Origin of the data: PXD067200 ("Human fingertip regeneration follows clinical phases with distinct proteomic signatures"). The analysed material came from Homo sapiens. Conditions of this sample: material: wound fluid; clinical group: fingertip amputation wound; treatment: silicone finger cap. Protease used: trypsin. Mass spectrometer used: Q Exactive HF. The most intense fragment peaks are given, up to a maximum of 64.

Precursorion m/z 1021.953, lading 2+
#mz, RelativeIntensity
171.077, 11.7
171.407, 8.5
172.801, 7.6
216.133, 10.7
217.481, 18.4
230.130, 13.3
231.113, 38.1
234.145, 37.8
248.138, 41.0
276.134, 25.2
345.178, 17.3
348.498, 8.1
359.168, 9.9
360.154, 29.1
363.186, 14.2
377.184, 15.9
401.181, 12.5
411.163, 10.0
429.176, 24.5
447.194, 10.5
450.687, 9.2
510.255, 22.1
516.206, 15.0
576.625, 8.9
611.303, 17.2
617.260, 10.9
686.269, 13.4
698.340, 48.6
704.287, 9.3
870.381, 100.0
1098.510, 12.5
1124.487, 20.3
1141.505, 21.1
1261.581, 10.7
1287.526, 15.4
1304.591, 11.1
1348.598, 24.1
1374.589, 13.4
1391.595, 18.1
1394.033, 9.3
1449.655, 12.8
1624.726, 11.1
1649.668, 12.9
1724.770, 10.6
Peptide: QFTSSTSYNR[Deamidated]GDSTFESK
Match confidence: high
Next best: n/a
Mods: citrullination on R10
Formula: C86H127N23O35
Explained intensity: 62%
Backbone bonds with an ion: 11 of 17
Protein match: Fibrinogen alpha chain (FGA, P02671)
Observed mass: 2041.891 Da
Stretches of unproven order: Q1-F2, S4-T6, N9-R10, G11-D12, S17-K18
Labelled peaks: {"216.133": "y2-H2O", "234.145": "y2", "248.138": "a2", "276.134": "b2", "345.178": "y3-H2O", "359.168": "b3-H2O", "360.154": "b3-NH3", "363.186": "y3", "377.184": "b3", "447.194": "b4-NH3", "510.255": "y4", "611.303": "y5", "698.340": "y6", "870.381": "y8", "1124.487": "y10-NH3", "1141.505": "y10", "1287.526": "y11-NH3", "1304.591": "y11", "1374.589": "y12-NH3", "1391.595": "y12", "1649.668": "y15-NH3"}